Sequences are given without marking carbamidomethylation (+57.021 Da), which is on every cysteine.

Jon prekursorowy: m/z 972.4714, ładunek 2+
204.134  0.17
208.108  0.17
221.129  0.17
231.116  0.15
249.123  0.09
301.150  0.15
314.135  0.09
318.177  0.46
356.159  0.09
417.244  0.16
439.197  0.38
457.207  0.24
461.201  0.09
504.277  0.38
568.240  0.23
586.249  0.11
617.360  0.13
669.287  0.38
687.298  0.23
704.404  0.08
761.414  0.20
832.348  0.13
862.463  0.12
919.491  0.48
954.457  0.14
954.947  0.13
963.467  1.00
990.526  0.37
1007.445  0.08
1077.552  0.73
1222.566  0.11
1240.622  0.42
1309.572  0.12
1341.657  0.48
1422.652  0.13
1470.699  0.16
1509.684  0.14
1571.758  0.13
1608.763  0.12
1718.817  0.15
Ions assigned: y2 at 204.134, b2-18 at 208.108, int(FT-28) at 221.129, int(FT) at 249.123, y3-17 at 301.150, y3 at 318.177, b3-17 at 356.159, y4 at 417.244, b4-17 at 457.207, y5 at 504.277, b5-17 at 586.249, y6 at 617.360, b6-17 at 687.298, y7 at 704.404, y8 at 761.414, y9 at 862.463, y10 at 919.491, p-18(2+) at 963.467, y11 at 990.526, b9-18 at 1007.445, y12 at 1077.552, y13 at 1240.622, b13-18 at 1309.572, y14 at 1341.657, b14-18 at 1422.652, y15 at 1470.699, b15-18 at 1509.684, y16 at 1571.758, b16-18 at 1608.763, y17 at 1718.817
Ranking: {"QPFTETYSAGTGSLSVNGK": "99%"}
PTMs: none; Chemical formula: C84H130N22O31; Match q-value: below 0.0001; Protein: Peptide hydrolase (SMACR_01180, A0A8S8ZSW9); Protein positions: 93-111; Species: Sordaria macrospora; Observed mass: 1942.928 Da; Residues whose order the peaks leave open: Q1-P2, G18-K19

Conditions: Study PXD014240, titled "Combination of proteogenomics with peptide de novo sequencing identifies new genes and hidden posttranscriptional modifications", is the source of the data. Sampled organism(s): Sordaria macrospora. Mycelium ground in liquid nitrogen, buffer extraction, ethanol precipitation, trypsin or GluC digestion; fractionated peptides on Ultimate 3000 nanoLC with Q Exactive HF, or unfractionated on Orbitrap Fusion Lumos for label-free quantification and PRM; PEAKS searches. Proteins were digested with trypsin.